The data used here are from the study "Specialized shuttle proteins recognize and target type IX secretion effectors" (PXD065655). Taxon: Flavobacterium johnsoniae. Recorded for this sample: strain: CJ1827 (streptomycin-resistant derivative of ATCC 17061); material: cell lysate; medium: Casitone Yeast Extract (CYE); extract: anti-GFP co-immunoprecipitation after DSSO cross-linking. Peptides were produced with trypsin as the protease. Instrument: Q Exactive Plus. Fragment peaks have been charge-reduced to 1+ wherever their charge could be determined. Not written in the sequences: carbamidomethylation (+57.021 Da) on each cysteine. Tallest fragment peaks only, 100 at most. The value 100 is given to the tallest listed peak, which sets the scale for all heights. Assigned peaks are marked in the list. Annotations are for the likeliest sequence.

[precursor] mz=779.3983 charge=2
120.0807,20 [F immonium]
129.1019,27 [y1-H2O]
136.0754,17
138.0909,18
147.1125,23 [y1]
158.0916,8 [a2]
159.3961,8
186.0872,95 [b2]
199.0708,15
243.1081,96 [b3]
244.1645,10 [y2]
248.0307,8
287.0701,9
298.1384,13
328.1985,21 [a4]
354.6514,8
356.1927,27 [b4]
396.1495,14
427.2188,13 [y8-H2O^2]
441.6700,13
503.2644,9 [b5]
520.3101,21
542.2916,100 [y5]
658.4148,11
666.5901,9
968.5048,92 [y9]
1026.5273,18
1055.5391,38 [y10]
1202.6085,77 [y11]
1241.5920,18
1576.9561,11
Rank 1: NAGIFSPTLDPSNPK (almost certain, 99%)
Molecular formula: C69H108N18O23; Theoretical neutral mass: 1556.7835 Da; Bonds covered: 8 of 14; Order not fixed by the main ion series: N1-A2, P7-D10, P11-N13